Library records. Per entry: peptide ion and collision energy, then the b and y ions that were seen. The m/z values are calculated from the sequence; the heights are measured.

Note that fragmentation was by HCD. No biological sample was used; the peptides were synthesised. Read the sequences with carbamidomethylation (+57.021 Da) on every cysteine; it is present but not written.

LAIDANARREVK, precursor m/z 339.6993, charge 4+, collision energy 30
	147.113  5 "y1+"
	185.128  6 "b2+"
	246.181  2 "y2+"
	315.186  2 "y8+++"
	353.528  1 "y9+++"
	375.224  1 "y3+"
	379.735  1 "y6++"
	436.757  3 "y7++"
	472.275  34 "y8++"
	529.789  100 "y9++"
	586.331  14 "y10++"

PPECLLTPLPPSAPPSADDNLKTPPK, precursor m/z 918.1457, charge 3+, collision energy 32
	147.113  4 "y1+"
	171.113  12 "y3++"
	195.113  6 "b2+"
	244.166  15 "y2+"
	324.155  8 "b3+"
	341.218  73 "y3+"
	342.226  10 "y6++"
	442.266  10 "y4+"
	484.186  6 "b4+"
	570.361  2 "y5+"
	593.309  2 "y11++"
	597.270  8 "b5+"
	641.836  11 "y12++"
	690.362  100 "y13++"
	710.354  24 "b6+"
	725.880  2 "y14++"
	769.396  2 "y15++"
	797.488  5 "y7+"
	811.402  45 "b7+"
	817.923  2 "y16++"
	866.449  54 "y17++"
	908.455  8 "b8+"
	912.515  5 "y8+"
	1021.539  50 "b9+"
	1027.542  3 "y9+"
	1098.579  1 "y10+"
	1118.591  2 "b10+"
	1185.611  4 "y11+"
	1282.664  14 "y12+"
	1373.713  10 "b13+"
	1379.717  28 "y13+"
	1450.754  2 "y14+"
	1537.786  3 "y15+"
	1634.838  6 "y16+"
	1731.891  3 "y17+"

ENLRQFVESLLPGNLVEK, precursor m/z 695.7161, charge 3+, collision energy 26
	147.113  1 "y1+"
	244.093  1 "b2+"
	276.155  1 "y2+"
	357.177  1 "b3+"
	375.224  1 "y3+"
	378.716  22 "y7++"
	394.706  1 "b6++"
	435.258  5 "y8++"
	444.240  3 "b7++"
	488.308  1 "y4+"
	508.762  6 "b8++"
	513.278  1 "b4+"
	552.278  20 "b9++"
	602.351  1 "y5+"
	608.820  7 "b10++"
	641.337  1 "b5+"
	659.372  3 "y6+"
	665.362  4 "b11++"
	756.425  100 "y7+"
	788.405  3 "b6+"
	869.509  17 "y8+"
	887.473  5 "b7+"
	982.593  2 "y9+"
	1016.516  3 "b8+"
	1069.625  3 "y10+"
	1103.548  6 "b9+"
	1198.668  3 "y11+"
	1216.632  10 "b10+"
	1329.716  6 "b11+"

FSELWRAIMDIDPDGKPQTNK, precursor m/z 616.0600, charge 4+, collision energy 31
	147.113  8 "y1+"
	235.108  18 "b2+"
	261.156  7 "y2+"
	294.161  1 "y5++"
	328.842  2 "y9+++"
	362.203  6 "y3+"
	364.150  6 "b3+"
	386.719  11 "y7++"
	410.211  3 "b6++"
	444.233  4 "y8++"
	445.730  5 "b7++"
	492.759  100 "y9++"
	550.273  14 "y10++"
	587.315  49 "y5+"
	606.815  9 "y11++"
	625.305  3 "b10++"
	662.335  7 "y17+++"
	664.328  9 "y12++"
	700.030  6 "y18+++"
	729.848  6 "y13++"
	743.044  10 "y19+++"
	772.055  21 "y20+++"
	819.415  3 "b6+"
	887.458  16 "y8+"
	890.452  9 "b7+"
	984.511  35 "y9+"
	992.999  2 "y17++"
	1003.536  9 "b8+"
	1099.538  8 "y10+"
	1134.576  3 "b9+"
	1249.603  7 "b10+"
	1327.649  2 "y12+"